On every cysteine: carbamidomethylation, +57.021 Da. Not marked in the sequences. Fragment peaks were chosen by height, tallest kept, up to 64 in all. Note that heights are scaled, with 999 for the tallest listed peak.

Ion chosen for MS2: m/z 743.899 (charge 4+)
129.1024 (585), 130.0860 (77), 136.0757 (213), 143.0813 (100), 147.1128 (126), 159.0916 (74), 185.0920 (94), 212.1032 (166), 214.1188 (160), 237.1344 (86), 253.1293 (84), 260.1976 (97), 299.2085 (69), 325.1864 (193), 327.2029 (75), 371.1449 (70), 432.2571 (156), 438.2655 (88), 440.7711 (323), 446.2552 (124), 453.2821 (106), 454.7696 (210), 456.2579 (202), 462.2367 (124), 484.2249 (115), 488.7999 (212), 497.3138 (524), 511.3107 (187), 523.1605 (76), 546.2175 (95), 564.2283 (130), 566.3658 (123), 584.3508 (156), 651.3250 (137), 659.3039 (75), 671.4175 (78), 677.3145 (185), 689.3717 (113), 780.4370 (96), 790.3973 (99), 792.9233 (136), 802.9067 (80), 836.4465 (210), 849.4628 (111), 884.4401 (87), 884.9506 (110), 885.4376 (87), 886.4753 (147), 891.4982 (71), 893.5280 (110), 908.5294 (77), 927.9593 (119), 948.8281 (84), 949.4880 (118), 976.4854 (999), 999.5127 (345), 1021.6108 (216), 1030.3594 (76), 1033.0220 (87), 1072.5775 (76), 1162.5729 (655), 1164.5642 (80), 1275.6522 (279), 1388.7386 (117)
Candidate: KNGGVKPNIIPSYSELIYYFRAPSMK [high]
Modifications: none
Formula: C138H214N34O37S
Calculated monoisotopic mass: 2971.5630 Da
Matched intensity: 66%
Bond coverage: 16 of 25
Neutral mass: 2971.567 Da
Order not fixed by the main ion series: N2-V5, P7-I9, S14-E15, R21-A22, P23-M25
Interpreted peaks:
147.11	y1
462.24	y4
689.37	y6
836.45	y7
999.51	y8
1162.57	y9
1275.65	y10
1388.74	y11
802.91	y13^2+
884.44	y14^2+
927.96	y15^2+
976.49	y16^2+
651.33	y16^3+
1033.02	y17^2+
948.83	y25^3+
456.26	b5
584.35	b6
908.53	b9
454.77	b9^2+
1021.61	b10
511.31	b10^2+
792.92	b15^2+
849.46	b16^2+
129.10	y1-18
130.09	y1-17
891.50	b9-17
446.26	b9-17^2+
185.09	internal PS
212.10	internal PN
214.12	internal GGV
325.19	internal PNI
453.28	internal KPNI
564.23	internal PSYSE
677.31	internal PSYSEL
136.08	Y immonium

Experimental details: This sample is of Homo sapiens origin. Fragmented using HCD.